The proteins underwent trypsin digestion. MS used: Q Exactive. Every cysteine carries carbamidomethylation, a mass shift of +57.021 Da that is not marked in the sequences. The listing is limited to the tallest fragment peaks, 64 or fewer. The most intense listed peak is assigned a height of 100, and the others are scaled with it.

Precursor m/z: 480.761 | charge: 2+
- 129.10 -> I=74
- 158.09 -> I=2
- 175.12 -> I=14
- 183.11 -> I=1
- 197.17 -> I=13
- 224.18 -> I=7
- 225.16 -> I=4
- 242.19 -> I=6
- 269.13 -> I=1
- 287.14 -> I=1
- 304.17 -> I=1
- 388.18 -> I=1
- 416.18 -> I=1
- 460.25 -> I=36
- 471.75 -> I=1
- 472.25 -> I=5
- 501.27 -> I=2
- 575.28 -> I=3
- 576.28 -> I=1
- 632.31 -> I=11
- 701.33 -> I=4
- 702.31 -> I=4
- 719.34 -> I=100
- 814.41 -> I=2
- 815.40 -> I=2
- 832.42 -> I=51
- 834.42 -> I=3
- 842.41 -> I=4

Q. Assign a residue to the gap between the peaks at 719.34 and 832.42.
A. A residue mass of 113.08, that of leucine or isoleucine (L/I), matches the observed gap of 113.08.

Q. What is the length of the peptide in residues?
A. 9 amino acid residues.

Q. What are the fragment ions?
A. 175.12 y1 +R, 304.17 y2 +E, 460.25 y4 +GV, 575.28 y5 +D, 632.31 y6 +G, 719.34 y7 +S, 832.42 y8 +L, 242.19 b2 +KL, 501.27 b5 +SGD, 158.09 y1-NH3, 287.14 y2-NH3, 701.33 y7-H2O, 702.31 y7-NH3, 814.41 y8-H2O, 815.40 y8-NH3, 224.18 b2-H2O, 225.16 b2-NH3, 472.25 precursor-NH3^2

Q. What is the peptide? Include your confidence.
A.
  KLSGDGVER [confident, 99%]

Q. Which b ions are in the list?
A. b2 and b5.

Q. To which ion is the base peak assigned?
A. The signal at m/z 719.34 is annotated y7: the last 7 residues (SGDGVER), charge 1+.

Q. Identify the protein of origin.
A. Flavone 3'-O-methyltransferase 1 (OMT1, Q9FK25), residues 94 to 102; the same sequence is also encoded elsewhere (other genes: 1).

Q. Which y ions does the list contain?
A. y1, y2, y4, y5, y6, y7 and y8.